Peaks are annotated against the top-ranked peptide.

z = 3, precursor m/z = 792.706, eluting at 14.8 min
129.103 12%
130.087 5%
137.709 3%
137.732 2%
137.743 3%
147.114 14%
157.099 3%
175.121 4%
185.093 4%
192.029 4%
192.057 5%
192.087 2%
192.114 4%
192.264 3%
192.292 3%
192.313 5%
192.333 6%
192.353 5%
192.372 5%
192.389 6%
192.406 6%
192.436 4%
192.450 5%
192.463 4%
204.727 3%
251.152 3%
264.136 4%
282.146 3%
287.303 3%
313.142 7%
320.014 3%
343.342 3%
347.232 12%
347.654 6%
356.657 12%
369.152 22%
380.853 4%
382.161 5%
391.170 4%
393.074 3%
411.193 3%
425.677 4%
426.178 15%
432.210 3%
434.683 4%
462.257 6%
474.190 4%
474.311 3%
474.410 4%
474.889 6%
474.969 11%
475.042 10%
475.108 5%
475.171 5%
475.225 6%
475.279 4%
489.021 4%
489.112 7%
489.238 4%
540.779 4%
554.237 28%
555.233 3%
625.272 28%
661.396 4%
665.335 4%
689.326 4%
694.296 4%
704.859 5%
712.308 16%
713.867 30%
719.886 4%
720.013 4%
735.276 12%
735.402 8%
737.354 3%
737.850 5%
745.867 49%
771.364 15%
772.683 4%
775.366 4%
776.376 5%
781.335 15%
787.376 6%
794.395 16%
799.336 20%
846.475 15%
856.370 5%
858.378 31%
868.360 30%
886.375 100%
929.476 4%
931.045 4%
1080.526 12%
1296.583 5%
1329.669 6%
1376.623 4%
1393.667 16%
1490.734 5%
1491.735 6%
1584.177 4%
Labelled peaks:
y(1): 147.11
y(3): 347.23
y(4): 462.26
y(6): 661.40
y(8): 846.48
y(10)++: 540.78
y(13): 1393.67
y(14): 1490.73
y(14)++: 745.87
b(3): 369.15
b(4): 426.18
b(5): 554.24
b(6): 625.27
b(6)++: 313.14
b(7): 712.31
b(7)++: 356.66
b(8): 799.34
b(9): 886.38
y(1)-H2O: 129.10
y(1)-NH3: 130.09
y(13)-CH4SO: 1329.67
y(14)-CH4SO++: 713.87
y(14)-NH3++: 737.35
b(7)-H2O: 694.30
b(7)-H2O++: 347.65
b(8)-H2O: 781.34
b(8)-H2O++: 391.17
b(9)-H2O: 868.36
b(9)-H2O++: 434.68
a(9): 858.38
SP-CO internal: 157.10
SP internal: 185.09
SPP-H2O internal: 264.14
SPP internal: 282.15
PPSE internal: 411.19
y(14)-NH3++ iso1: 737.85
y(14) iso1: 1491.74
Interpretation: RN[-17.0265]DGQASSSPPSESM[+15.9949]GQAKDSIK - 70%

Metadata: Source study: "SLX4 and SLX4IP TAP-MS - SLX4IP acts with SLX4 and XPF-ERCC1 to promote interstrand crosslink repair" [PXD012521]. The sample was prepared from Homo sapiens. Sample conditions: strain: HEK293T; material: cells; genotype: stable expression of C-terminal SFB-tagged SLX4IP; treatment: mitomycin C; dose: 100 ng/ml; time: 24 h; extract: tandem affinity purification (streptavidin and S-protein beads). Digestion enzyme: trypsin. Mass spectrometer: Q Exactive. Fragmentation method: HCD.